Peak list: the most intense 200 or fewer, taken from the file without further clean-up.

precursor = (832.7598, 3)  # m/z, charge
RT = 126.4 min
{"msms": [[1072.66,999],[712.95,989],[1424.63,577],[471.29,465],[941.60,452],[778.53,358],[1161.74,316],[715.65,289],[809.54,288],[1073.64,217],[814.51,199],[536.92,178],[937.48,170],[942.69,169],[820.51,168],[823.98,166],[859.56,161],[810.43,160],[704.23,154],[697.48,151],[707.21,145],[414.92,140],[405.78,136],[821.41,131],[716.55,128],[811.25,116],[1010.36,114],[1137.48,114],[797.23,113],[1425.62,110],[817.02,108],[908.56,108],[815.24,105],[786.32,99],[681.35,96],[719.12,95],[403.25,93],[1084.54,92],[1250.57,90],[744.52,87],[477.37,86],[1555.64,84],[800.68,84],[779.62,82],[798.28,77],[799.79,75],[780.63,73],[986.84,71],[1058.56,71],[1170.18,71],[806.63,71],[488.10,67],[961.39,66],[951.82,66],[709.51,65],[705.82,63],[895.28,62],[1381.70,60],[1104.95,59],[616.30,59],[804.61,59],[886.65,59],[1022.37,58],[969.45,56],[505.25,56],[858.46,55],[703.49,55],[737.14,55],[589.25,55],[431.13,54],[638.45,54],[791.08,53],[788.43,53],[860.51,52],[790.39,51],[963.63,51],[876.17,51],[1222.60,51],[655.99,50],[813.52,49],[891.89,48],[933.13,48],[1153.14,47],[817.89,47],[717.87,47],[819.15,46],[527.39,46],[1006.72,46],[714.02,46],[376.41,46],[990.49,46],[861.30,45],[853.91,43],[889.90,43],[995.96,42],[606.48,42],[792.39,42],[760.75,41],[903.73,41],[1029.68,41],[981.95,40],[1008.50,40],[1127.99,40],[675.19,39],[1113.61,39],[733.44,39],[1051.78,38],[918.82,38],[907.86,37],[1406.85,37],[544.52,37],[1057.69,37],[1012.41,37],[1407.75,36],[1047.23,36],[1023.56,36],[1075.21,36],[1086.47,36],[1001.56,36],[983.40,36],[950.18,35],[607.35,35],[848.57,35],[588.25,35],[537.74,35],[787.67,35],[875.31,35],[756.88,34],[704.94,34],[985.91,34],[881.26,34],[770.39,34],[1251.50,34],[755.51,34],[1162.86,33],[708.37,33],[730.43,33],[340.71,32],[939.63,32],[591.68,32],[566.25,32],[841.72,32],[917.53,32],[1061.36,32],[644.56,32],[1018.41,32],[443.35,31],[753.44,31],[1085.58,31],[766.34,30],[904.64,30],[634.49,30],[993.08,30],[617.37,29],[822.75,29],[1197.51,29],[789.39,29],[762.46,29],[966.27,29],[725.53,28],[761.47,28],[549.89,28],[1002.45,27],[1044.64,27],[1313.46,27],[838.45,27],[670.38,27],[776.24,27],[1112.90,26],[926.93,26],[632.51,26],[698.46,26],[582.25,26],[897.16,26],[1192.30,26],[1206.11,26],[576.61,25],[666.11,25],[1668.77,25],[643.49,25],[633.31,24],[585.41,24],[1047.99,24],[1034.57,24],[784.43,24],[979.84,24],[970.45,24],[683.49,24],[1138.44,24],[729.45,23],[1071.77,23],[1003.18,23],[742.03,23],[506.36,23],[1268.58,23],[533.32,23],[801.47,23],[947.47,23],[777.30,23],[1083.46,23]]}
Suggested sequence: [TMT6plex]-TPVSTIIMPNEFQQDYDIR
ID confidence: confident, 99%
Other possibilities: none in contention
Molecular formula: C108[13C]4H175N26[15N]O35S
Calculated mass: 2495.2569 Da
Bonds covered: 11 of 18
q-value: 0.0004
Precursor neutral mass: 2495.258 Da
Order not fixed by the main ion series: T1-V3, S4-I6, P9-E11, D17-I18
Fragment ions: 403.25 y3, 414.92 b6++, 471.29 b7++, 527.39 b3, 536.92 b8++, 566.25 y4, 681.35 y5, 697.48 b5-H2O, 698.46 b5-H2O iso1, 707.21 b11++, 712.95 y11++, 778.53 y12++, 809.54 y6, 810.43 y6 iso1, 908.56 b14++, 937.48 y7, 941.60 b7, 942.69 b7 iso1, 1072.66 b8, 1073.64 b8 iso1, 1084.54 y8, 1085.58 y8 iso1, 1161.74 b18++, 1424.63 y11, 1425.62 y11 iso1, 1555.64 y12, 1668.77 y13

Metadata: This one is from Homo sapiens. Proteins were proteolysed with trypsin. Spectra were acquired by CID fragmentation; the instrument was Orbitrap Fusion Lumos. Fragment masses are of low resolution, good to about 0.5 m/z.